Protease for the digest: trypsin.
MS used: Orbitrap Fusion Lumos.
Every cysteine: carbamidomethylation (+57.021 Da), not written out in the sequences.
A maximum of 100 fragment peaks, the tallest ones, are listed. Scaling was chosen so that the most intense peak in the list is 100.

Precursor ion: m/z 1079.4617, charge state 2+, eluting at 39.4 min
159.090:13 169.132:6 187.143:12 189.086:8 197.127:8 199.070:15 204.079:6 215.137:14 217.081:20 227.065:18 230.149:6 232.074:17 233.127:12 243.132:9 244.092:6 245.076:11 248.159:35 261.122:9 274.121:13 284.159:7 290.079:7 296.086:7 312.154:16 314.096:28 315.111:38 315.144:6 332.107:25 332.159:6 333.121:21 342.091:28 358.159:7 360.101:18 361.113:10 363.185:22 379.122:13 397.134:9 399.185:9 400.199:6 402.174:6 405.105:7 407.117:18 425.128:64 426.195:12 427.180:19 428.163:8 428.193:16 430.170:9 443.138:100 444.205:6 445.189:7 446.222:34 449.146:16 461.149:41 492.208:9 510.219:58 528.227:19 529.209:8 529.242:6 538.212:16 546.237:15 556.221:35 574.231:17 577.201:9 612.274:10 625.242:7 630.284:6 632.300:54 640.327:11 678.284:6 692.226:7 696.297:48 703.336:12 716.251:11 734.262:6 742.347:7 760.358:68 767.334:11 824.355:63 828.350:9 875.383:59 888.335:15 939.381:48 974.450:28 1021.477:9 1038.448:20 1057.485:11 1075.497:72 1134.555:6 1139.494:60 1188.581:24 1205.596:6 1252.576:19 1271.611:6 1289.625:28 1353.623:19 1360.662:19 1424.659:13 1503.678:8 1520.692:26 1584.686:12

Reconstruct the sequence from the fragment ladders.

Precursor m/z 1079.4617 at 2+ works out to 2156.909 Da neutral mass.

y series, C-terminal end first, starting from the mass of water plus a proton (19.018):
y2 248.159: +229.141 = a gap that fits K + T (order open)
y3 363.185: +115.026 = D
y4 510.219: +147.034 = M(+15.99)
y5 696.297: +186.078 = W
y6 767.334: +71.037 = A
y7 824.355: +57.021 = G
y8 939.381: +115.026 = D
y9 1038.448: +99.067 = V
y10 1139.494: +101.046 = T
y11 1252.576: +113.082 = L/I
y12 1353.623: +101.047 = T
y13 1424.659: +71.036 = A
y14 1584.686: +160.027 = C(+57.02)
Last y -> MH+ (whole peptide): 573.23 = an unassigned stretch

The b series goes from the N-terminus, and its starting value is a proton (1.007):
b2 245.076: +244.069 = a gap that fits D + E, or M(+15.99) + P (order open)
b3 360.101: +115.025 = D
b4 461.149: +101.048 = T
b5 574.231: +113.082 = L/I
b6 734.262: +160.031 = C(+57.02)

The steps fix [gap 244.069]DTLCATLTVDGAWM(ox)D[gap 229.141], where a mass stands for residues that they leave open. Any L could be I.

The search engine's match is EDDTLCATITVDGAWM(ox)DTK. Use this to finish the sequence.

Gap 244.069 -> ED (244.070)
Gap 229.141 -> TK (229.143)
The peptide's calculated mass is 2156.924 Da.

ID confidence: 0.99
Explained peaks:
imm(W) 159.09
internal-TL-CO 187.14
internal-TL-H2O 197.13
internal-CA-CO 204.08
internal-TL 215.14
a2+ 217.08
b2-H2O+ 227.07
y2-H2O+ 230.15
internal-CA 232.07
internal-DGA 244.09
b2+ 245.08
y2+ 248.16
internal-LC 274.12
internal-CAT-H2O 315.11
internal-GAW 315.14
a3+ 332.11
internal-CAT 333.12
b3-H2O+ 342.09
b3+ 360.10
y3+ 363.19
internal-DGAW 430.17
b4-H2O+ 443.14
internal-DDTL 445.19
y4-CH4SO+ 446.22
internal-WM(ox)D 449.15
b4+ 461.15
y4-H2O+ 492.21
y4+ 510.22
a5+ 546.24
b5-H2O+ 556.22
b5+ 574.23
y5-CH4SO+ 632.30
y5-H2O+ 678.28
y5+ 696.30
y6-CH4SO+ 703.34
b6-H2O+ 716.25
b6+ 734.26
y7-CH4SO+ 760.36
y6+ 767.33
y7+ 824.36
y8-CH4SO+ 875.38
b8-H2O+ 888.34
y8+ 939.38
y9-CH4SO+ 974.45
y9+ 1038.45
y10-CH4SO+ 1075.50
y10+ 1139.49
y11-CH4SO+ 1188.58
y11+ 1252.58
y12-CH4SO+ 1289.63
y12+ 1353.62
y13-CH4SO+ 1360.66
y13+ 1424.66
y14-CH4SO+ 1520.69
y14+ 1584.69